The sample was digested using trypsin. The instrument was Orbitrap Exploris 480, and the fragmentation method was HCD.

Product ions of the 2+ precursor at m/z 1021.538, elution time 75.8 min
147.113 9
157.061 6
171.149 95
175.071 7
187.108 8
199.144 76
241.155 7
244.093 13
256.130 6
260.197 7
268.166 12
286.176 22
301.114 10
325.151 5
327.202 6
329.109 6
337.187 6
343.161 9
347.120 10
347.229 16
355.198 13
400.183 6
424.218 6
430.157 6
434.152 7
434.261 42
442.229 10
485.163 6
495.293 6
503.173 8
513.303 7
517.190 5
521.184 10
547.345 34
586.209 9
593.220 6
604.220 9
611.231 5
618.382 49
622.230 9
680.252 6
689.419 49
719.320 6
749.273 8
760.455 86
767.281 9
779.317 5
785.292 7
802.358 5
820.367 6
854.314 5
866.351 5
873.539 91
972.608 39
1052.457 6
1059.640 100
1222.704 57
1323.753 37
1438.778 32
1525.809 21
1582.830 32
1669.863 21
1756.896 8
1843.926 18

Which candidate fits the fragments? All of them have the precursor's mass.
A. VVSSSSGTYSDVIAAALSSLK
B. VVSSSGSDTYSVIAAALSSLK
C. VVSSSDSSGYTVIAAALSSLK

Candidate B. Counting the matched b and y ions gives 17 for A, 23 for B and 16 for C.

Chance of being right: 99%
Assignments:
m/z 147.113: y1
m/z 157.061: internal SS-18
m/z 171.149: a2
m/z 175.071: internal SS
m/z 187.108: internal VS
m/z 199.144: b2
m/z 260.197: y2
m/z 268.166: b3-18
m/z 286.176: b3
m/z 327.202: internal IAAA
m/z 347.120: internal SGSD
m/z 347.229: y3
m/z 355.198: b4-18
m/z 434.261: y4
m/z 442.229: b5-18
m/z 547.345: y5
m/z 618.382: y6
m/z 689.419: y7
m/z 719.320: b8
m/z 760.455: y8
m/z 802.358: b9-18
m/z 820.367: b9
m/z 873.539: y9
m/z 972.608: y10
m/z 1052.457: b11-18
m/z 1059.640: y11
m/z 1222.704: y12
m/z 1323.753: y13
m/z 1438.778: y14
m/z 1525.809: y15
m/z 1582.830: y16
m/z 1669.863: y17
m/z 1756.896: y18
m/z 1843.926: y19